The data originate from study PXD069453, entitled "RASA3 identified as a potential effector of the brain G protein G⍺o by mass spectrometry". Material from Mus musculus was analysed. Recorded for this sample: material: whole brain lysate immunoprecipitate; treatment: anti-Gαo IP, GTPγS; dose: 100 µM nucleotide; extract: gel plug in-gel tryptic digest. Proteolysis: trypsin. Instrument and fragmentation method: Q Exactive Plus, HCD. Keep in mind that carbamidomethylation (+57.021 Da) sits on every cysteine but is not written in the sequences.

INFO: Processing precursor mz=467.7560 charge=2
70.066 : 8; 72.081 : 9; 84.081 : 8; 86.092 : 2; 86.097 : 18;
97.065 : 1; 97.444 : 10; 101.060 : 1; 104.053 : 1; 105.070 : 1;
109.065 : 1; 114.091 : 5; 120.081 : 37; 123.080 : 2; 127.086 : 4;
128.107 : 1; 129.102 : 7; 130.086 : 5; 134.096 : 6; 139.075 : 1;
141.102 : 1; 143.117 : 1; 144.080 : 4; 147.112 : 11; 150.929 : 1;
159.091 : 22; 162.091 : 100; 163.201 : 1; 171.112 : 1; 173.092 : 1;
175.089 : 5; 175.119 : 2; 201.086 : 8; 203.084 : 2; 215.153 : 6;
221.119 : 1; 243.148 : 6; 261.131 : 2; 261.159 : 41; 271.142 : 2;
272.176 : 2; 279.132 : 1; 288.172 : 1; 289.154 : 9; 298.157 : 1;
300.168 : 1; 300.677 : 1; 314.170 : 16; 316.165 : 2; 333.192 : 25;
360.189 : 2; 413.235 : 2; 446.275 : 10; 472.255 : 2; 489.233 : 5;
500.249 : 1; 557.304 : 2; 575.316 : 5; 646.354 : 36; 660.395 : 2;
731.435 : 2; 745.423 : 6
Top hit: [+42.0106]-FVAELWK, fairly high
Elemental formula: C47H67N9O11 | Intensity explained: 82% | Backbone bonds with an ion: 6 of 6
Peak identities: 147.112 (y1); 333.192 (y2); 446.275 (y3); 575.316 (y4); 646.354 (y5); 745.423 (y6); 289.154 (b2); 360.189 (b3); 489.233 (b4); 129.102 (y1-H2O); 130.086 (y1-NH3); 316.165 (y2-NH3); 557.304 (y4-H2O); 271.142 (b2-H2O); 162.091 (a1); 261.159 (a2); 143.117 (internal-VA-CO); 171.112 (internal-VA); 173.092 (internal-AE-CO); 201.086 (internal-AE); 272.176 (internal-LW-CO); 300.168 (internal-LW); 314.170 (internal-AEL); 413.235 (internal-VAEL); 500.249 (internal-AELW); 72.081 (V immonium); 84.081 (K-NH3 immonium); 86.097 (L/I immonium); 120.081 (F immonium); 159.091 (W immonium)